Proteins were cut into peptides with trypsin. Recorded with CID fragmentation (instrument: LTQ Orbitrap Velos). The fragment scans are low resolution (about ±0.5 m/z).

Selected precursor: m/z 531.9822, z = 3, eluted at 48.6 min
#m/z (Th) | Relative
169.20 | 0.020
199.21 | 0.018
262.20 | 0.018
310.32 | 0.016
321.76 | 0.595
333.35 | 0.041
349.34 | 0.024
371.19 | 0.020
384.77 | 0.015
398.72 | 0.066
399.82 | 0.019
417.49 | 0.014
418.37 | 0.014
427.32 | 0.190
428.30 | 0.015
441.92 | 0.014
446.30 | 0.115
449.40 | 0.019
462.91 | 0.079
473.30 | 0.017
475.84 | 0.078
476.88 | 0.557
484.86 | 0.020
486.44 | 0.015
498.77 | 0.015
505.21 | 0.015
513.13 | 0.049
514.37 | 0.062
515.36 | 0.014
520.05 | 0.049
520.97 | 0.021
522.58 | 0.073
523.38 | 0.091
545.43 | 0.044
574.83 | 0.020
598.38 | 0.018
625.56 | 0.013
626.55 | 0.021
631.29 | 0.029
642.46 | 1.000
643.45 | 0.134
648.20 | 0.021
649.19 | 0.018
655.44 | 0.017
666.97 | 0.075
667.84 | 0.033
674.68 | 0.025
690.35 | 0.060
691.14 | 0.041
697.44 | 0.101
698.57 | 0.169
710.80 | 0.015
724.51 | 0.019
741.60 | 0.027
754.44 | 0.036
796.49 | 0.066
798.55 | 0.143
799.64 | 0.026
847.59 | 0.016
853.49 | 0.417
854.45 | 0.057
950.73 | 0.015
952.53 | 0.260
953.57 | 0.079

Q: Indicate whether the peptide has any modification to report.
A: No modifications to list.

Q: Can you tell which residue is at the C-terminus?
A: R = arginine.

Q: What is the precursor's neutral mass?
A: 1592.925 Da, calculated as (m/z − 1.00728) × 3.

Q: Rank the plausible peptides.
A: VVVEAQAVGVPVIASR [very strong, 99%]

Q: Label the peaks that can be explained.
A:
y6++ 321.76
y3 333.35
b8++ 398.72
b4 427.32
b4 M+1 428.30
y4 446.30
y10-H2O++ 475.84
b10++ 476.88
y5 545.43
y6 642.46
y6 M+1 643.45
b14++ 666.97
b7 697.44
y14++ 698.57
y7 741.60
b8 796.49
y8 798.55
y8 M+1 799.64
b9 853.49
b9 M+1 854.45
b10 952.53
b10 M+1 953.57